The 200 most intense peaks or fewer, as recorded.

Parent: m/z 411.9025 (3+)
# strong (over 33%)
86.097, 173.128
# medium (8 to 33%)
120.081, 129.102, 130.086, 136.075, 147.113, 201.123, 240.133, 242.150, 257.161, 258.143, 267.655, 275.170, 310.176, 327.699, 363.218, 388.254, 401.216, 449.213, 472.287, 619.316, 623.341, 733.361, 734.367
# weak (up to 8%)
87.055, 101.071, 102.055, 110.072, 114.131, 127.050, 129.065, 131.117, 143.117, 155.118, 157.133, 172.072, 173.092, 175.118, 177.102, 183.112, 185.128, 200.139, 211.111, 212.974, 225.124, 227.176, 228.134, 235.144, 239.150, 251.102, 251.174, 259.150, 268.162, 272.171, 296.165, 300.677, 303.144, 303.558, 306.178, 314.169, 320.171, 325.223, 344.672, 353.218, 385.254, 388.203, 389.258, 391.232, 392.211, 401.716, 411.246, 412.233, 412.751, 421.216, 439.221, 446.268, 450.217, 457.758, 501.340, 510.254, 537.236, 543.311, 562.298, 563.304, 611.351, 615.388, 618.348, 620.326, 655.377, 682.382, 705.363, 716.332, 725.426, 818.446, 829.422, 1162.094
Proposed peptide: YRELGNIIQK
ID confidence: 0.99
Modified residues: none
Formula: C55H92N16O16
Calculated mass: 1232.6877 Da
Mass error: -1.7 ppm
Residues the ladder does not order: Y1-R2
Fragment assignments:
- imm L/I, 86.097
- b6, 733.361
- y2-17, 258.143
- y1-18, 129.102
- y3, 388.254
- imm Y, 136.075
- b3, 449.213
- y1, 147.113
- y2, 275.170
- b5, 619.316
- y2-18, 257.161
- y1-17, 130.086
- int(IQ), 242.150
- b6 M+1, 734.367
- imm N, 87.055
- b4, 562.298
- y4, 501.340
- b2, 320.171
- a3, 421.216
- imm Q, 101.071
- int(GN), 172.072
- b6-17, 716.332
- b2-17, 303.144
- y6-17, 655.377
- y3 M+1, 389.258
- b3 M+1, 450.217
- int(II), 227.176
- b4 M+1, 563.304
- y4^2, 251.174
- imm E, 102.055
- a6, 705.363
- int(NI-28), 200.139
- y5, 615.388
- b7-17, 829.422
- int(NI), 228.134

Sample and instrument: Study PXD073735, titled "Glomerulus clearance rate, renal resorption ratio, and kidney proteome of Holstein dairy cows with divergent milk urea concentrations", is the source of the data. The biological source of the sample is Bos taurus. The peptides come from proteins digested with trypsin. For these measurements the instrument was Q Exactive HF.